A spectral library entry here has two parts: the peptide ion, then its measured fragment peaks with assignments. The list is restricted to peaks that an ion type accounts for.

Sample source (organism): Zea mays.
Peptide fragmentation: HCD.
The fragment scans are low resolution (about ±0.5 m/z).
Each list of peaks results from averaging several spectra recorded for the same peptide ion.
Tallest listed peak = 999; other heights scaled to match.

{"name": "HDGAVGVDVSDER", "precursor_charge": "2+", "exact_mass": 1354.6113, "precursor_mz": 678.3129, "m_z": [157.08, 175.17, 235.08, 253.14, 292.18, 304.26, 310.15, 353.17, 381.19, 402.27, 452.32, 480.26, 506.37, 605.39, 606.40, 669.58, 720.43, 751.48, 819.55, 876.50, 877.62, 975.54, 976.59, 1046.66, 1052.54, 1103.61, 1104.57, 1218.61, 1219.65], "height": [122, 524, 122, 853, 168, 999, 166, 150, 384, 120, 236, 371, 650, 480, 133, 443, 256, 153, 116, 861, 226, 386, 104, 157, 188, 847, 434, 577, 244], "ann": ["y1-H2O+", "y1+", "b2-H2O+", "b2+", "b3-H2O+", "y2+", "b3+", "a4+", "b4+", "y3-NH3+", "a5+", "b5+", "y4+", "y5+", "y5+ iso1", "p-H2O++", "y6+", "b8+", "y7+", "y8+", "y8+ iso1", "y9+", "y9+ iso1", "y10+", "b11+", "y11+", "y11+ iso1", "y12+", "y12+ iso1"]}
Posterior probability: 0.99

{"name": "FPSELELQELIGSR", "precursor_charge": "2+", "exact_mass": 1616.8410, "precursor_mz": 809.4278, "m_z": [157.10, 175.14, 217.21, 245.17, 262.21, 314.22, 319.24, 332.24, 415.32, 432.38, 433.36, 443.25, 461.32, 528.34, 545.43, 556.38, 574.43, 674.47, 703.41, 736.14, 784.52, 785.52, 802.57, 803.56, 915.63, 916.61, 1026.65, 1044.66, 1045.65, 1073.60, 1157.74, 1158.76, 1286.74, 1287.73, 1355.84, 1373.85, 1374.86, 1470.88], "height": [90, 119, 386, 234, 90, 360, 437, 109, 80, 251, 100, 157, 219, 76, 300, 223, 93, 366, 122, 381, 66, 113, 682, 168, 903, 269, 94, 999, 356, 66, 662, 275, 301, 124, 73, 928, 411, 82], "ann": ["y1-H2O+", "y1+", "a2+", "b2+", "y2+", "b3-H2O+", "y3+", "b3+", "y4-NH3+", "y4+", "y4+ iso1", "b4-H2O+", "b4+", "y5-NH3+", "y5+", "b5-H2O+", "b5+", "y6+", "b6+", "y13++", "y7-H2O+", "y7-NH3+", "y7+", "y7+ iso1", "y8+", "y8+ iso1", "y9-H2O+", "y9+", "y9+ iso1", "b9+", "y10+", "y10+ iso1", "y11+", "y11+ iso1", "y12-H2O+", "y12+", "y12+ iso1", "y13+"]}
Posterior probability: 0.99

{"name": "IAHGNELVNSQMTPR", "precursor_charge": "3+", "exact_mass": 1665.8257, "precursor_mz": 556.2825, "m_z": [175.13, 185.19, 255.20, 272.22, 322.18, 373.31, 504.35, 505.35, 509.40, 573.44, 594.43, 615.36, 622.42, 623.42, 632.39, 633.36, 719.45, 720.46, 735.49, 736.50, 833.47, 932.59], "height": [224, 133, 204, 376, 152, 284, 682, 183, 145, 146, 149, 198, 999, 301, 377, 151, 699, 158, 767, 316, 754, 171], "ann": ["y1+", "b2+", "y2-NH3+", "y2+", "b3+", "y3+", "y4+", "y4+ iso1", "b10-H2O++", "b11-H2O++", "a6+", "y5-NH3+", "b6+", "b6+ iso1", "y5+", "y5+ iso1", "y6+", "y6+ iso1", "b7+", "b7+ iso1", "y7+", "y8+"]}
Posterior probability: 0.99

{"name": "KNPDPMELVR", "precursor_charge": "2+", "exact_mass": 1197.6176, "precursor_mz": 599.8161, "m_z": [226.18, 372.90, 387.35, 647.48, 727.52, 744.51, 859.52, 860.49, 956.60, 957.58, 1070.62, 1071.59], "height": [152, 60, 45, 25, 30, 999, 50, 15, 602, 196, 110, 41], "ann": ["b2-NH3+", "y6++", "y3+", "y5+", "y6-NH3+", "y6+", "y7+", "y7+ iso1", "y8+", "y8+ iso1", "y9+", "y9+ iso1"]}
Posterior probability: 0.99